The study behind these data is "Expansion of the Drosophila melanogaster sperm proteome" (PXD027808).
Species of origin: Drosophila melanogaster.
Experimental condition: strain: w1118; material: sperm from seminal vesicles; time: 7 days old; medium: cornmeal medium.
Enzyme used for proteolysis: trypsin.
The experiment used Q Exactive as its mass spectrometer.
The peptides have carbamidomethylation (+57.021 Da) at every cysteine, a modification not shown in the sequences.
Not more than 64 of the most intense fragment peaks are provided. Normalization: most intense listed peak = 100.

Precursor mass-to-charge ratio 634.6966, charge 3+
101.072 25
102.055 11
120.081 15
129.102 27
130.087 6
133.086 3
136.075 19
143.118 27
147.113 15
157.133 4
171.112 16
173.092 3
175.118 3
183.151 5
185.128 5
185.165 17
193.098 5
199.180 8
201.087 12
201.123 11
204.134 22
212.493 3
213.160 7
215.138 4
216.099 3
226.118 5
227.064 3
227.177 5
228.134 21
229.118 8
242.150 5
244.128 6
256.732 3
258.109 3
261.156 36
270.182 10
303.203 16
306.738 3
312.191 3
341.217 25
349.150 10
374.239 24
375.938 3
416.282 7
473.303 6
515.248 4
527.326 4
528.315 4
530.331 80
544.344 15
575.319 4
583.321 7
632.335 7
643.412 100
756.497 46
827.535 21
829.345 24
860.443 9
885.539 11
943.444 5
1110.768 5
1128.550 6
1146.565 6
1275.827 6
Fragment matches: 101.072 -> immonium Q, 129.102 -> y1-H2O+, 130.087 -> y1-NH3+, 136.075 -> immonium Y, 143.118 -> a2+, 147.113 -> y1+, 157.133 -> AL-CO internal, 171.112 -> b2+, 185.128 -> AL internal, 199.180 -> LL-CO internal, 201.123 -> LD-CO internal, 216.099 -> SQ internal, 227.177 -> LL internal, 228.134 -> b3+, 229.118 -> LD internal, 242.150 -> QL internal, 244.128 -> y2-NH3+, 261.156 -> y2+, 270.182 -> LGV internal, 349.150 -> GYQ internal, 374.239 -> y3+, 473.303 -> y4+, 530.331 -> y5+, 632.335 -> b6+, 643.412 -> y6+, 756.497 -> y7+, 827.535 -> y8+, 860.443 -> b8+, 1146.565 -> b11+
Peptide call: GIGYQLLDSQALLGVLNK
Match confidence: confident
Also possible: none close
PTMs: none
Molecular formula: C86H144N22O26
Monoisotopic mass: 1901.0622 Da
Mass error: +3.0 ppm
Backbone bonds with an ion: 12 of 17
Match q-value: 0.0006
Likely interfering peptide: VLQEEDDLAEIVQLVGK, 3+, precursor 633.34. Ions: 204.134 -> y2+, 213.160 -> b2+, 303.203 -> y3+, 341.217 -> b3+, 544.344 -> y5+, 885.539 -> y8+